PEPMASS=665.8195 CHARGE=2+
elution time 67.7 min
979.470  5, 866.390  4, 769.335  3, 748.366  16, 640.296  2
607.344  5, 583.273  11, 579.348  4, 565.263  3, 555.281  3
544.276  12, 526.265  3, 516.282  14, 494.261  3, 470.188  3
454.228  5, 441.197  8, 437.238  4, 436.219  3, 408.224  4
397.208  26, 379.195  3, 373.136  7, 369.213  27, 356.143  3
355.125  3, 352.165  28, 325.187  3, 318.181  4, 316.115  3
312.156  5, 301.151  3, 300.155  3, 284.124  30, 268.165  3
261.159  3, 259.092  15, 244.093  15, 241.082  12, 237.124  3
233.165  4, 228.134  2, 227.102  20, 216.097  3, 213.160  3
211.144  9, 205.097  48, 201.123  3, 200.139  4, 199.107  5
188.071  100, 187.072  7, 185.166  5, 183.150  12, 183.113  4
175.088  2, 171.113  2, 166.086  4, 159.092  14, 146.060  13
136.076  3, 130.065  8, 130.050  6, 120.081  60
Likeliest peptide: GGEEPLPEGLFW (prob. 99%)
Formula: C63H87N13O19
Backbone bonds with an ion: 7 of 11
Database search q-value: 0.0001
Protein's organism: Mus musculus
Stretches of unproven order: G1-E3, P7-G9
Peak assignments: 120.081 imm F, 159.092 imm W, 205.097 y1, 216.097 a3, 244.093 b3, 284.124 int(PEG), 300.155 int(EGL), 316.115 int(GEE), 318.181 int(GLF), 352.165 y2, 355.125 b4-H2O, 356.143 int(EEP), 373.136 b4, 397.208 int(LPEG), 437.238 int(EPLP), 470.188 b5, 494.261 int(PLPEG), 544.276 int(PEGLF), 555.281 a6, 565.263 b6-H2O, 583.273 b6, 607.344 int(PLPEGL), 748.366 y6, 866.390 b9, 979.470 b10

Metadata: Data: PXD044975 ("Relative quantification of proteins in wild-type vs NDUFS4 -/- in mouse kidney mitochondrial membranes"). Origin (species): Mus musculus. The sample: material: kidney mitochondrial membranes; genotype: Ndufs4 knockout (-/-); health: Leigh syndrome model; time: age 4-5 weeks. Proteins were digested with trypsin. Spectra from Q Exactive HF, fragmentation method HCD.